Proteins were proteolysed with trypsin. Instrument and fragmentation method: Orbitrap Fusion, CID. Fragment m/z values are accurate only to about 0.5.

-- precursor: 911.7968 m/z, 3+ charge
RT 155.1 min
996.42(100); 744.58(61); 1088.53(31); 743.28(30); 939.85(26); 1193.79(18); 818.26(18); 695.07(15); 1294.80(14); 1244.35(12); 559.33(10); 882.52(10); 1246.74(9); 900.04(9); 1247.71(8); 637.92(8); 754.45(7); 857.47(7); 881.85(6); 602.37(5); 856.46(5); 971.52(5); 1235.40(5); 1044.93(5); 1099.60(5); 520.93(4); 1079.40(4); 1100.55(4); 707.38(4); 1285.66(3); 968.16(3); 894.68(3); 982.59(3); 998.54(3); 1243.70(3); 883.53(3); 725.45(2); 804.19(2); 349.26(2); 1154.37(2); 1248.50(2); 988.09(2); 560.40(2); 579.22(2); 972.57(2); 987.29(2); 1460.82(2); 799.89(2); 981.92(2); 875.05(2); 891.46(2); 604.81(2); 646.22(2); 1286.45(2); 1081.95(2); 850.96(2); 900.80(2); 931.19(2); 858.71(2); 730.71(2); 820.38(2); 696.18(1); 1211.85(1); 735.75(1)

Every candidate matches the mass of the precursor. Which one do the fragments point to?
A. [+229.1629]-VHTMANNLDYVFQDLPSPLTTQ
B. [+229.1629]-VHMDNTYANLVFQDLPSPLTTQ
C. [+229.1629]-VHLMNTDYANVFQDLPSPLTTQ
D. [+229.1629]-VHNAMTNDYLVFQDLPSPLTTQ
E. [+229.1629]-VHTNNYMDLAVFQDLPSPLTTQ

Selected: C, [+229.1629]-VHLMNTDYANVFQDLPSPLTTQ. Matched ions (b and y): 18 for A, 18 for B, 21 for C, 19 for D and 18 for E.

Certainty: 99%
Assignments: 349.26 y3, 520.93 b7++, 559.33 y5, 560.40 y5 13C, 602.37 b8++, 637.92 b9++, 695.07 b10++, 725.45 y7-H2O, 743.28 y7, 744.58 b11++, 818.26 b12++, 856.46 y8, 881.85 b13++, 939.85 b14++, 971.52 y9, 972.57 y9 13C, 996.42 b15++, 1088.53 b17++, 1099.60 y10, 1100.55 y10 13C, 1243.70 b20++, 1246.74 y11, 1247.71 y11 13C